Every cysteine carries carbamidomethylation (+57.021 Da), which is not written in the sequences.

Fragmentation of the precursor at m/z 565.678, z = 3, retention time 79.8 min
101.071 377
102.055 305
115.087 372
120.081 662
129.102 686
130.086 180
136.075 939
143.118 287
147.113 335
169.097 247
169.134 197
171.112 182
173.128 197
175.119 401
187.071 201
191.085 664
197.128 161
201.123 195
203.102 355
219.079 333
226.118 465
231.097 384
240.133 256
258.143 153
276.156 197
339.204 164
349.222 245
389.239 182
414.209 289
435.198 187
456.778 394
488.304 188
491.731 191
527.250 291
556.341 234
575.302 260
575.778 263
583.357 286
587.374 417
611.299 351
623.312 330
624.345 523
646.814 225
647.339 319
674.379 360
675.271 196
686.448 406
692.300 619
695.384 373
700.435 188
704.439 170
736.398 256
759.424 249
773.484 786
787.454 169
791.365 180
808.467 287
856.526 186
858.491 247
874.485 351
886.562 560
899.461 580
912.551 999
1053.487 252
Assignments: 773.484 (y7), 129.102 (y1-H2O), 886.562 (y8), 587.374 (y5), 686.448 (y6), 101.071 (Q immonium), 147.113 (y1), 102.055 (E immonium), 808.467 (b7), 583.357 (b5), 556.341 (y10^2), 276.156 (y2), 488.304 (y4), 389.239 (y3), 130.086 (y1-NH3), 258.143 (y2-H2O)
Proposed sequence: LKQVNPQLSVVVLEK selected as M+1, 90%
Modified residues: none; Elemental formula: C77H136N20O22; Monoisotopic mass: 1693.0138 Da; Explained intensity: 26%; Residues whose order the peaks leave open: L1-N5, P6-Q7
Probable second peptide in the scan: RGAEPLAQSLVALDEK, charge 3, m/z 566.31; its peaks: 414.209 (b4), 575.302 (y5), 624.345 (b6), 695.384 (b7), 787.454 (y7), 874.485 (y8)

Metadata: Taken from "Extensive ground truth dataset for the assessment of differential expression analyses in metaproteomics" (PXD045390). Proteins were subjected to digestion with trypsin. Measured on Orbitrap Exploris 480 (HCD).